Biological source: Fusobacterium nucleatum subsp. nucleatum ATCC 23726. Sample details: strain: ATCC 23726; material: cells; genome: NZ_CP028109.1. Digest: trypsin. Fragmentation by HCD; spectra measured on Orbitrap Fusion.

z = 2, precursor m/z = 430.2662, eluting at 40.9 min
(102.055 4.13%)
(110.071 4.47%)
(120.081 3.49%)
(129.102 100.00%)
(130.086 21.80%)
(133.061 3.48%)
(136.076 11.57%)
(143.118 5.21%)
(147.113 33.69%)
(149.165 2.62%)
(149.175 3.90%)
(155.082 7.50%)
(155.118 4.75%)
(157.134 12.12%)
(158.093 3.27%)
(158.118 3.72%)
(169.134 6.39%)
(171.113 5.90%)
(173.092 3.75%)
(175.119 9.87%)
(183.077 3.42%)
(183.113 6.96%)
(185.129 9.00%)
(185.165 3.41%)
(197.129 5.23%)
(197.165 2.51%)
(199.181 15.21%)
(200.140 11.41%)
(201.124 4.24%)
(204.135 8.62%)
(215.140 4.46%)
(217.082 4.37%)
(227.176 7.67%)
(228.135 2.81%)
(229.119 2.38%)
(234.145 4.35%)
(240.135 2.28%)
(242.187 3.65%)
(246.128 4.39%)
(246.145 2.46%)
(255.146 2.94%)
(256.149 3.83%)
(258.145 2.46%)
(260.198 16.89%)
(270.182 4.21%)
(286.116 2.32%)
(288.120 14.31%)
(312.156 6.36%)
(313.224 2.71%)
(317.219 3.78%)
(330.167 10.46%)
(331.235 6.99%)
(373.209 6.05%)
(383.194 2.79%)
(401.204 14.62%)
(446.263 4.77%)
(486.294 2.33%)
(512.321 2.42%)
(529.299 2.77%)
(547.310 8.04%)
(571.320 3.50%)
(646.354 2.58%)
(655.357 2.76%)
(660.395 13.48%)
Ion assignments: y1-H2O = 129.102, y1-NH3 = 130.086, y1 = 147.113, b2-NH3 = 183.113, b2 = 200.140, y2-H2O = 242.187, b5-H2O++ = 256.149, y2 = 260.198, int TDA = 288.120, int LTD-H2O = 312.156, b3 = 313.224, int LTD = 330.167, y3 = 331.235, int LTDA = 401.204, y4 = 446.263, b5 = 529.299, y5 = 547.310, y6 = 660.395
Proposed sequence: AKLTDAIK (confident, 99%)
Theoretical neutral mass: 858.5175 Da; Precursor error: +0.4 ppm; Explained intensity: 56%; Protein: Pyridoxamine 5'-phosphate oxidase family protein (pdxH2, D5RCF9); Precursor neutral mass: 858.518 Da